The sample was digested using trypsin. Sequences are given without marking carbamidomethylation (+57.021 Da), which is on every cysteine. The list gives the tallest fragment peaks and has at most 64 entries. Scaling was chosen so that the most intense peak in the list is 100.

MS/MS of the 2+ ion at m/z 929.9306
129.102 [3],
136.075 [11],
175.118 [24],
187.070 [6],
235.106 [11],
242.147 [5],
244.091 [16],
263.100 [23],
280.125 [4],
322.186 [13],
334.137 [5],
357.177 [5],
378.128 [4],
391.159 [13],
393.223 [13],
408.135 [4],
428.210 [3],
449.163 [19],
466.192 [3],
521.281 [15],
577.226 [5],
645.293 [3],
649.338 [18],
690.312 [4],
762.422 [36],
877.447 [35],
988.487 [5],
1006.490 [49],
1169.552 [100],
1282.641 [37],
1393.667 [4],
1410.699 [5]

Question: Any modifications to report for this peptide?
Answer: No modification to report.

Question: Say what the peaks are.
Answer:
175.118	y1 +R
322.186	y2 +F
393.223	y3 +A
521.281	y4 +Q
649.338	y5 +Q
762.422	y6 +L
877.447	y7 +D
1006.490	y8 +E
1169.552	y9 +Y
1282.641	y10 +L
1410.699	y11 +Q
187.070	b2 +AD
334.137	b3 +F
449.163	b4 +D
577.226	b5 +Q
690.312	b6 +L
988.487	y8-H2O
1393.667	y11-NH3
235.106	internal DF-CO
242.147	internal QL
244.091	internal DQ
263.100	internal DF
357.177	internal DQL
378.128	internal DFD
391.159	internal FDQ
136.075	Y immonium

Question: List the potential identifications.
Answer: ADFDQLYEDLQQAFR
Certainty: very high